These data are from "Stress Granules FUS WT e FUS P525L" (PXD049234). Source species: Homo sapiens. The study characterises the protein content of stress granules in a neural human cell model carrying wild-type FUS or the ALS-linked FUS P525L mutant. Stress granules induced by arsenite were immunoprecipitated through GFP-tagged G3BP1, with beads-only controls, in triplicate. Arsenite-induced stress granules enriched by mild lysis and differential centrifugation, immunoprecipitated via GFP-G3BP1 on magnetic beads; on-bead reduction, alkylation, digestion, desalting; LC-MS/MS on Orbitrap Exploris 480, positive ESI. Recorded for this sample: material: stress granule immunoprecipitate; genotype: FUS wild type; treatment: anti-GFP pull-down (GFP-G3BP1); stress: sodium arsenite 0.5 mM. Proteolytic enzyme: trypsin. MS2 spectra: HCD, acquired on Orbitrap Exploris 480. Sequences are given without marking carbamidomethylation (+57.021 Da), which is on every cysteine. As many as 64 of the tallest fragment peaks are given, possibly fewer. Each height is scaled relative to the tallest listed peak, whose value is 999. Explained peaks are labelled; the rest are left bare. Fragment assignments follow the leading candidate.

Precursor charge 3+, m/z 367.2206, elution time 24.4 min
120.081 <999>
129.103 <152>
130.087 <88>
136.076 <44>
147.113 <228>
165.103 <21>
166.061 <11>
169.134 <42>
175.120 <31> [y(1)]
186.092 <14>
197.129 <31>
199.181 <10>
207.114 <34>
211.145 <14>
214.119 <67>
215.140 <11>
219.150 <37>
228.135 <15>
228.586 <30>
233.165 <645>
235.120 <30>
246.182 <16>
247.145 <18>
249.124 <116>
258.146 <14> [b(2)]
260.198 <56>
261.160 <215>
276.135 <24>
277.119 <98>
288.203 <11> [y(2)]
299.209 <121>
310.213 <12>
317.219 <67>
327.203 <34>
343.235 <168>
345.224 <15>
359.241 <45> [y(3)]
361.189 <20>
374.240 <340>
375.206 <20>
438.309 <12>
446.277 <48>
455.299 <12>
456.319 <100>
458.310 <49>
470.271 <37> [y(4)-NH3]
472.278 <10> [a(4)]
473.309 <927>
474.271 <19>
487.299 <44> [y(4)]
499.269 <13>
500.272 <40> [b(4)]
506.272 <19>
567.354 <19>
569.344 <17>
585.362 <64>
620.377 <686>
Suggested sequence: KEELLQALR
Conf.: fairly high
Next best: none
Formula: C48H86N14O15; Calculated monoisotopic mass: 1098.6397 Da; Error: +0.2 ppm; Explained intensity: 4%; Bonds covered: 6 of 8; Protein match: Exonuclease 3'-5' domain-containing protein 2 (EXD2, Q9NVH0); Position in protein: 520-528; Organism: Homo sapiens; Precursor neutral mass: 1098.640 Da; Order not shown by the fragments: K1-E2, E3-L4